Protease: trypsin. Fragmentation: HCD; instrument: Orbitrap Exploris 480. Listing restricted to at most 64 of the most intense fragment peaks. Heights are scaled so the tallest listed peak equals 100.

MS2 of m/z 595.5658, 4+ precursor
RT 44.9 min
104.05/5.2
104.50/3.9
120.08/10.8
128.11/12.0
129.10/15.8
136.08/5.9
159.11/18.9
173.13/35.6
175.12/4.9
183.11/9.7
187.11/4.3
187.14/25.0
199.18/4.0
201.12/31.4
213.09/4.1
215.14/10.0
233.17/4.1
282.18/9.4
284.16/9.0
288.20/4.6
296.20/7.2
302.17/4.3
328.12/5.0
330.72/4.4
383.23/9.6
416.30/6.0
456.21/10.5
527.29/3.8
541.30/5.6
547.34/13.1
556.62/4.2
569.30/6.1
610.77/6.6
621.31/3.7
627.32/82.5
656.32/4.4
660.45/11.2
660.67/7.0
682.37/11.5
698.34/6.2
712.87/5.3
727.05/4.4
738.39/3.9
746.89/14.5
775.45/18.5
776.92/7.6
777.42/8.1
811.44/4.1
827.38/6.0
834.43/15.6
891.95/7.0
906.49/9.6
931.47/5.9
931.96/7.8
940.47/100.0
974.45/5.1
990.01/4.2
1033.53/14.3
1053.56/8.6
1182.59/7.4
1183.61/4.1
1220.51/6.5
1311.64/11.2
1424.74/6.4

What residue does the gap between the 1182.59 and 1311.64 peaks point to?
Observed 129.05, residue mass 129.04, matched to glutamate (E).

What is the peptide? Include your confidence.
VTLSVPDDKLEEFMDLMKIR, 99%

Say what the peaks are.
175.12 = y1 +R | 288.20 = y2 +I | 416.30 = y3 +K | 547.34 = y4 +M | 330.72 = y5^2+ +L | 775.45 = y6 +D | 906.49 = y7 +M | 1053.56 = y8 +F | 527.29 = y8^2+ | 1182.59 = y9 +E | 1311.64 = y10 +E | 656.32 = y10^2+ | 1424.74 = y11 +L | 712.87 = y11^2+ | 776.92 = y12^2+ +K | 834.43 = y13^2+ +D | 556.62 = y13^3+ | 891.95 = y14^2+ +D | 940.47 = y15^2+ +P | 627.32 = y15^3+ | 990.01 = y16^2+ +V | 1033.53 = y17^2+ +S | 727.05 = y18^3+ +L | 201.12 = b2 +VT | 931.47 = y15-18^2+ | 931.96 = y15-17^2+ | 183.11 = b2-18 | 296.20 = b3-18 | 383.23 = b4-18 | 173.13 = a2 | 159.11 = int. SV-28 | 187.11 = int. SV | 187.14 = int. TL-28 | 213.09 = int. PD | 215.14 = int. TL | 284.16 = int. SVP | 302.17 = int. TLS | 328.12 = int. PDD | 456.21 = int. PDDK | 569.30 = int. PDDKL | 698.34 = int. PDDKLE | 104.05 = M immonium | 120.08 = F immonium | 777.42 = y12^2+ isotope

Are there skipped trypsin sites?
The peptide has 2, after K9 and K18.